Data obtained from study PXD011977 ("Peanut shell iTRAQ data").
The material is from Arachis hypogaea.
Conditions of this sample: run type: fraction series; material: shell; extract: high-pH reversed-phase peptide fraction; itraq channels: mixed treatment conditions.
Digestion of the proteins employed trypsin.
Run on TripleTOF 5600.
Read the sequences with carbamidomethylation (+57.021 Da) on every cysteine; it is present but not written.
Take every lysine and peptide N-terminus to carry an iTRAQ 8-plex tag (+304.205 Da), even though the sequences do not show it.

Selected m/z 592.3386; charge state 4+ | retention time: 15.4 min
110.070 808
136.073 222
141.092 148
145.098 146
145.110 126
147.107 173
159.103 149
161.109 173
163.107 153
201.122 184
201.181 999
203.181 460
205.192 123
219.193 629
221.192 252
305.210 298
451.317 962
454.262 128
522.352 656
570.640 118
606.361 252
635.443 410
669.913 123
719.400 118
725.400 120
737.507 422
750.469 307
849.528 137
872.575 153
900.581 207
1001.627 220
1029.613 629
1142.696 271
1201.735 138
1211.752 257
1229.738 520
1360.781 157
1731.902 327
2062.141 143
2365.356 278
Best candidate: KYELSHEVDLAK plus a sodium ion in place of a proton (+21.982 Da), site not determined
Posterior probability: 90%
Lower-ranked matches: none in contention
Peak annotations:
110.070 808 immonium H
136.073 222 immonium Y
141.092 148 unassigned
145.098 146 unassigned
145.110 126 unassigned
147.107 173 unassigned
159.103 149 unassigned
161.109 173 unassigned
163.107 153 unassigned
201.122 184 internal-LS
201.181 999 unassigned
203.181 460 unassigned
205.192 123 unassigned
219.193 629 unassigned
221.192 252 unassigned
305.210 298 cleaved tag
451.317 962 y1
454.262 128 unassigned
522.352 656 y2
570.640 118 unassigned
606.361 252 b5-H2O++
635.443 410 y3
669.913 123 unassigned
719.400 118 unassigned
725.400 120 unassigned
737.507 422 b1
750.469 307 y4
849.528 137 y5
872.575 153 a2
900.581 207 b2
1001.627 220 a3
1029.613 629 b3
1142.696 271 b4
1201.735 138 a5
1211.752 257 unassigned
1229.738 520 b5
1360.781 157 unassigned
1731.902 327 b9
2062.141 143 unassigned
2365.356 278 unassigned